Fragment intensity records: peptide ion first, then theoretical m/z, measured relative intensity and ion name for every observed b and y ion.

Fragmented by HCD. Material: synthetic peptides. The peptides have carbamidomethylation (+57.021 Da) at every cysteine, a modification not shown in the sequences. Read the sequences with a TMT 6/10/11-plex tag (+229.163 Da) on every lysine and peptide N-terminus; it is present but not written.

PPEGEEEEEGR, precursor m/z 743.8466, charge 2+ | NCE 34
```text
mz 175.119 intens 20 y1+,
mz 232.140 intens 100 y2+,
mz 361.183 intens 51 y3+,
mz 490.226 intens 35 y4+,
mz 553.318 intens 41 b3+,
mz 619.268 intens 41 y5+,
mz 739.382 intens 26 b5+,
mz 748.311 intens 24 y6+,
mz 868.425 intens 38 b6+,
mz 934.375 intens 50 y8+,
mz 997.468 intens 33 b7+,
mz 1126.510 intens 44 b8+,
mz 1160.470 intens 44 y10+,
mz 1255.553 intens 42 b9+
```

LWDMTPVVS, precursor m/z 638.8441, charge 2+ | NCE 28
```text
mz 205.118 intens 27 y2+,
mz 343.254 intens 2 b1+,
mz 401.239 intens 21 y4+,
mz 502.287 intens 1 y5+,
mz 529.334 intens 2 b2+,
mz 644.361 intens 8 b3+,
mz 775.401 intens 16 b4+,
mz 876.449 intens 100 b5+,
mz 973.501 intens 1 b6+,
mz 1072.570 intens 70 b7+
```

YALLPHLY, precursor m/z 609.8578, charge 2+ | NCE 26
```text
mz 182.081 intens 1 y1+,
mz 295.165 intens 5 y2+,
mz 432.224 intens 3 y3+,
mz 462.779 intens 100 b6++,
mz 464.271 intens 2 b2+,
mz 519.321 intens 43 b7++,
mz 529.277 intens 17 y4+,
mz 577.355 intens 12 b3+,
mz 690.439 intens 65 b4+,
mz 787.492 intens 5 b5+,
mz 924.550 intens 7 b6+
```

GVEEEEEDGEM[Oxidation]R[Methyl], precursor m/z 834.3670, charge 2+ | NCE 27
```text
mz 189.135 intens 18 y1+,
mz 287.192 intens 5 b1+,
mz 336.170 intens 41 y2+,
mz 386.260 intens 14 b2+,
mz 515.303 intens 16 b3+,
mz 522.234 intens 100 y4+,
mz 637.261 intens 9 y5+,
mz 644.345 intens 11 b4+,
mz 766.304 intens 10 y6+,
mz 773.388 intens 17 b5+,
mz 895.346 intens 7 y7+,
mz 902.430 intens 14 b6+,
mz 1031.473 intens 11 b7+,
mz 1146.500 intens 74 b8+,
mz 1153.431 intens 6 y9+,
mz 1282.474 intens 6 y10+,
mz 1332.564 intens 32 b10+,
mz 1479.599 intens 5 b11+
```

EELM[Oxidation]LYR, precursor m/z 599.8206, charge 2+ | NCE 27
```text
mz 175.119 intens 100 y1+,
mz 338.182 intens 10 y2+,
mz 359.213 intens 30 b1+,
mz 451.266 intens 5 y3+,
mz 488.255 intens 46 b2+,
mz 601.339 intens 24 b3+,
mz 711.386 intens 24 y5+,
mz 748.375 intens 39 b4+,
mz 840.428 intens 15 y6+,
mz 861.459 intens 40 b5+,
mz 1024.522 intens 28 b6+
```

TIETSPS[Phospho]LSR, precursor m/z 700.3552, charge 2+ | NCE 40
```text
mz 175.119 intens 100 y1+,
mz 262.151 intens 21 y2+,
mz 331.218 intens 85 b1+,
mz 375.235 intens 19 y3+,
mz 444.302 intens 33 b2+,
mz 573.345 intens 65 b3+,
mz 674.392 intens 50 b4+,
mz 761.424 intens 79 b5+
```

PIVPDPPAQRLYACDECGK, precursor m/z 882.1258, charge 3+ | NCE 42
```text
mz 327.223 intens 8 b1+,
mz 376.276 intens 15 y1+,
mz 419.202 intens 1 y5++,
mz 433.297 intens 15 y2+,
mz 440.307 intens 100 b2+,
mz 539.375 intens 51 b3+,
mz 593.328 intens 12 y3+,
mz 636.428 intens 1 b4+,
mz 722.370 intens 17 y4+,
mz 750.860 intens 1 y10++,
mz 751.455 intens 45 b5+,
mz 837.397 intens 4 y5+,
mz 850.408 intens 1 y12++,
mz 898.935 intens 3 y13++,
mz 947.461 intens 30 y14++,
mz 997.428 intens 4 y6+,
mz 1068.465 intens 7 y7+,
mz 1231.528 intens 4 y8+,
mz 1344.613 intens 3 y9+
```

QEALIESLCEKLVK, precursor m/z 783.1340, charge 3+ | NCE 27
```text
mz 358.229 intens 42 b1+,
mz 376.276 intens 100 y1+,
mz 473.347 intens 82 y4++,
mz 475.344 intens 44 y2+,
mz 487.271 intens 53 b2+,
mz 537.868 intens 19 y5++,
mz 558.308 intens 22 b3+,
mz 588.428 intens 32 y3+,
mz 617.883 intens 33 y6++,
mz 671.393 intens 29 b4+,
mz 674.425 intens 23 y7++,
mz 717.941 intens 99 y8++,
mz 839.005 intens 38 y10++,
mz 880.487 intens 38 b11++,
mz 895.547 intens 32 y11++,
mz 913.519 intens 29 b6+,
mz 931.065 intens 58 y12++,
mz 937.029 intens 40 b12++,
mz 986.563 intens 52 b13++,
mz 995.587 intens 51 y13++
```

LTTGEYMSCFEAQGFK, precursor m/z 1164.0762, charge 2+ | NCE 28
```text
mz 343.254 intens 86 b1+,
mz 376.276 intens 87 y1+,
mz 444.302 intens 35 b2+,
mz 523.344 intens 33 y2+,
mz 545.350 intens 31 b3+,
mz 580.366 intens 100 y3+,
mz 602.371 intens 15 b4+,
mz 708.424 intens 33 y4+,
mz 731.414 intens 80 b5+,
mz 779.461 intens 85 y5+,
mz 894.477 intens 55 b6+,
mz 908.504 intens 18 y6+,
mz 992.953 intens 18 y15++,
mz 1025.517 intens 57 b7+,
mz 1055.572 intens 26 y7+,
mz 1112.550 intens 17 b8+,
mz 1215.603 intens 27 y8+,
mz 1302.635 intens 40 y9+,
mz 1548.691 intens 17 b11+
```

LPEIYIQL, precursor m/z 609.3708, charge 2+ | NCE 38
```text
mz 132.102 intens 6 y1+,
mz 260.160 intens 10 y2+,
mz 343.254 intens 47 b1+,
mz 373.245 intens 1 y3+,
mz 569.350 intens 52 b3+,
mz 682.434 intens 100 b4+,
mz 845.497 intens 84 b5+,
mz 958.581 intens 9 b6+
```

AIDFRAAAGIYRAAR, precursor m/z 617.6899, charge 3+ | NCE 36
```text
mz 175.119 intens 14 y1+,
mz 246.156 intens 3 y2+,
mz 301.207 intens 12 b1+,
mz 317.193 intens 4 y3+,
mz 414.291 intens 9 b2+,
mz 416.748 intens 7 b5++,
mz 439.254 intens 1 y8++,
mz 452.266 intens 1 b6++,
mz 510.291 intens 2 y10++,
mz 523.303 intens 1 b8++,
mz 529.318 intens 100 b3+,
mz 551.814 intens 3 b9++,
mz 588.341 intens 1 y11++,
mz 608.356 intens 4 b10++,
mz 661.876 intens 50 y12++,
mz 676.387 intens 3 b4+,
mz 689.888 intens 2 b11++,
mz 767.938 intens 2 b12++,
mz 838.975 intens 7 b14++,
mz 1019.574 intens 2 y10+
```

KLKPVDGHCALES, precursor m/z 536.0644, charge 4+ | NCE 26
```text
mz 106.050 intens 14 y1+,
mz 353.262 intens 7 b3+++,
mz 456.978 intens 21 b6+++,
mz 521.671 intens 50 b8+++,
mz 575.015 intens 36 b9+++,
mz 598.694 intens 100 b10+++,
mz 636.388 intens 43 b11+++,
mz 679.403 intens 14 b12+++
```

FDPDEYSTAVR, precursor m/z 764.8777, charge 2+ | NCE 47
```text
mz 175.119 intens 74 y1+,
mz 274.187 intens 9 y2+,
mz 345.224 intens 11 y3+,
mz 377.239 intens 25 b1+,
mz 446.272 intens 7 y4+,
mz 492.266 intens 100 b2+,
mz 533.304 intens 5 y5+,
mz 589.318 intens 3 b3+,
mz 696.367 intens 11 y6+,
mz 704.345 intens 39 b4+,
mz 825.410 intens 22 y7+,
mz 833.388 intens 25 b5+,
mz 940.437 intens 2 y8+,
mz 996.451 intens 2 b6+,
mz 1037.490 intens 21 y9+,
mz 1083.483 intens 2 b7+
```